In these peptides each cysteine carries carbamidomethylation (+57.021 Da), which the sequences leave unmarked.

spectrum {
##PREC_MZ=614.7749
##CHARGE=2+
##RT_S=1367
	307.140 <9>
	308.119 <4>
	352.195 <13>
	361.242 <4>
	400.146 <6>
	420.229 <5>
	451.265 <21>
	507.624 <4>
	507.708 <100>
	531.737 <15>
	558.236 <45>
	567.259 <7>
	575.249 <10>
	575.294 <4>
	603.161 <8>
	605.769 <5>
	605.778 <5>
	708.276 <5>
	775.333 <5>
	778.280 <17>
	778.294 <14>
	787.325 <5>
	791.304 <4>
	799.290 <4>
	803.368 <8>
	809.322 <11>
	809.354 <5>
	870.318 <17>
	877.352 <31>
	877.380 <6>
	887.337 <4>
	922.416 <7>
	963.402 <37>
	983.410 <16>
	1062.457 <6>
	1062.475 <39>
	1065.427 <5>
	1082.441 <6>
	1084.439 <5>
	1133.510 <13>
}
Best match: LTHVY[+79.9663]DLCK
Assignment confidence: confident, 99%
Calculated mass: 1227.5359 Da; Precursor error: -0.5 ppm; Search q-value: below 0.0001; Source protein: DNA-directed RNA polymerase II subunit RPB1 (POLR2A, P24928); Taxon: Homo sapiens; Neutral mass: 1227.535 Da
Matched peaks: y(2) 307.140 | b(3) 352.195 | y(3) 420.229 | b(4) 451.265 | y(7)²⁺ 507.708 | y(8)²⁺ 558.236 | p-H2O²⁺ 605.769 | y(5) 778.280 | b(6)-H2O 791.304 | b(6) 809.322 | y(6) 877.352 | b(7) 922.416 | b(8) 1082.441

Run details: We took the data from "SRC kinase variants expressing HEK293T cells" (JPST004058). The sample was sourced from Homo sapiens. The sample: strain: HEK293T; material: cell lysate; extract: TiO2 phosphopeptide enrichment. Cleavage enzyme: trypsin.